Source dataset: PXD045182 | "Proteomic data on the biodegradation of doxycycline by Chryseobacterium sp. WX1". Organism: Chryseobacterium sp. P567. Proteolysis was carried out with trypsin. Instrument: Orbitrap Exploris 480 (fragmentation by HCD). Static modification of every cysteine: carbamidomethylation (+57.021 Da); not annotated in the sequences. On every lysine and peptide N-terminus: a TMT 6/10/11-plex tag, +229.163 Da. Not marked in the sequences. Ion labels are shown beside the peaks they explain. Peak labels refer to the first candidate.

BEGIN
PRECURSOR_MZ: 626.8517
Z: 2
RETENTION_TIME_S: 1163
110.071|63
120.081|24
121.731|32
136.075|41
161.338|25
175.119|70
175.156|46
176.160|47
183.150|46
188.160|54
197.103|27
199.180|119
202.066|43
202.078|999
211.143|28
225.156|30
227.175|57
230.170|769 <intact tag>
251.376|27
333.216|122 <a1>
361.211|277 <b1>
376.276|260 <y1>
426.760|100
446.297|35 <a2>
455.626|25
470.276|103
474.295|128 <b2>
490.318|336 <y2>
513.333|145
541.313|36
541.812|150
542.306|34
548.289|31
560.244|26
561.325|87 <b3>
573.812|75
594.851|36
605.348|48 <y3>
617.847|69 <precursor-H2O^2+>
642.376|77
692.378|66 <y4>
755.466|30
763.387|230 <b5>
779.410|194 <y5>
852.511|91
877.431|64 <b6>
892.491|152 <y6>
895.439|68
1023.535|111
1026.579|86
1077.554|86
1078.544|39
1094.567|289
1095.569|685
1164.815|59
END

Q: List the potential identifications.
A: MISSDNK [high, 99%]

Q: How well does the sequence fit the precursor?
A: The mass error is -0.8 ppm, as the calculated m/z is 626.8522.

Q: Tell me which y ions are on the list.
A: y1, y2, y3, y4, y5 and y6.

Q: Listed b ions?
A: b1, b2, b3, b5 and b6.